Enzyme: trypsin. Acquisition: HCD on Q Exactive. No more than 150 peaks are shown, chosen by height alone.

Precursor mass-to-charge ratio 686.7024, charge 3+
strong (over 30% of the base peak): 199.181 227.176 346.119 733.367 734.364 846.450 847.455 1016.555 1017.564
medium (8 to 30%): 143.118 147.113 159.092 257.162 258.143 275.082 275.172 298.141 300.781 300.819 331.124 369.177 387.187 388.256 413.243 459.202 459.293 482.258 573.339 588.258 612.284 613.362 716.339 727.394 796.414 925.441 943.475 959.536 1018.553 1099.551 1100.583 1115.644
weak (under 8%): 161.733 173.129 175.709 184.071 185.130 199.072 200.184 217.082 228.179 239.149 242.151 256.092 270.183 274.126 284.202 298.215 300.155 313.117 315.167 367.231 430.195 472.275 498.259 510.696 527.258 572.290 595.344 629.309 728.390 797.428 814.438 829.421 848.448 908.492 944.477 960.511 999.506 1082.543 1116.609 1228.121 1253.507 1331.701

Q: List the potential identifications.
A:
1. ILADSINSEVGILC(+57.02)NALQK: very high

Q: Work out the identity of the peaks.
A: y1 = 147.113 | y2 = 275.172 | y3 = 388.256 | y4 = 459.293 | y5 = 573.339 | y6 = 733.367 | y7 = 846.450 | y8 = 959.536 | y9 = 1016.555 | y12 = 1331.701 | b2 = 227.176 | b3 = 298.215 | b4 = 413.243 | b6 = 613.362 | b7 = 727.394 | b8 = 814.438 | b9 = 943.475 | b11 = 1099.551 | y2-H2O = 257.162 | y2-NH3 = 258.143 | y6-NH3 = 716.339 | y7-NH3 = 829.421 | b5-H2O = 482.258 | b6-H2O = 595.344 | b8-H2O = 796.414 | b11-NH3 = 1082.543 | a2 = 199.181 | internal LA = 185.130 | internal SE-H2O = 199.072 | internal SE = 217.082 | internal LQ = 242.151 | internal VGI = 270.183 | internal C(+57.02)N = 275.082 | internal LAD = 300.155 | internal NSE-H2O = 313.117 | internal SIN = 315.167 | internal NSE = 331.124 | internal C(+57.02)NA = 346.119 | internal LADS = 387.187 | internal DSIN = 430.195 | internal LC(+57.02)NA = 459.202 | a2 13C = 200.184 | b2 13C = 228.179 | y6 13C = 734.364 | y7 13C = 847.455 | b9 13C = 944.477 | y9 13C = 1017.564